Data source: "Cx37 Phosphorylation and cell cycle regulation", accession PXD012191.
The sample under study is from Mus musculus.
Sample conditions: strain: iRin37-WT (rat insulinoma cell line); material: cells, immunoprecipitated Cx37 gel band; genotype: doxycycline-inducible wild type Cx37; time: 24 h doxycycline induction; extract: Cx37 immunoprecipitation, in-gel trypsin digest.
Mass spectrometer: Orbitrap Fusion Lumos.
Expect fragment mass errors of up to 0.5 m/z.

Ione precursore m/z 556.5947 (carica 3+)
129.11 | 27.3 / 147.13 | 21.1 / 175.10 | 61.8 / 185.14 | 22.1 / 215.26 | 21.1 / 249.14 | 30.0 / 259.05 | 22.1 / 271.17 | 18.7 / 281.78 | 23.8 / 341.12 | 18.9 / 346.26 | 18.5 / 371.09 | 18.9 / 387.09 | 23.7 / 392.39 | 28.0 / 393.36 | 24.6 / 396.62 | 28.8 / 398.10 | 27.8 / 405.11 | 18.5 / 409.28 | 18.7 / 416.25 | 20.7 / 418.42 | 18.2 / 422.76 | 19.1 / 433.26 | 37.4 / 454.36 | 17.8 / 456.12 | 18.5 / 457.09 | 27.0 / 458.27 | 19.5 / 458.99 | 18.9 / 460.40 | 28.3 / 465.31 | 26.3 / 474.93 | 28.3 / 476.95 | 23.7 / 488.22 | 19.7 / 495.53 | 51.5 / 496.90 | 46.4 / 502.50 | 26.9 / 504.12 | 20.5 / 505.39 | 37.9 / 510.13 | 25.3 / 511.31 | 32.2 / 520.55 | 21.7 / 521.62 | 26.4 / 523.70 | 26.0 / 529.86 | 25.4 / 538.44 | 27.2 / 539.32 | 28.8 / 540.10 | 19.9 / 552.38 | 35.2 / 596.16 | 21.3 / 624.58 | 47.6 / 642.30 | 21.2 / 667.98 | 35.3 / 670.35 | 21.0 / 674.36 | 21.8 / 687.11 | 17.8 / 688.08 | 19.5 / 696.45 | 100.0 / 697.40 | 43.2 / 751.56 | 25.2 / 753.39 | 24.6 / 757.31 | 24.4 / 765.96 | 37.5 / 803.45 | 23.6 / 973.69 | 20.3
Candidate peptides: no peptide assigned
Observed mass: 1666.762 Da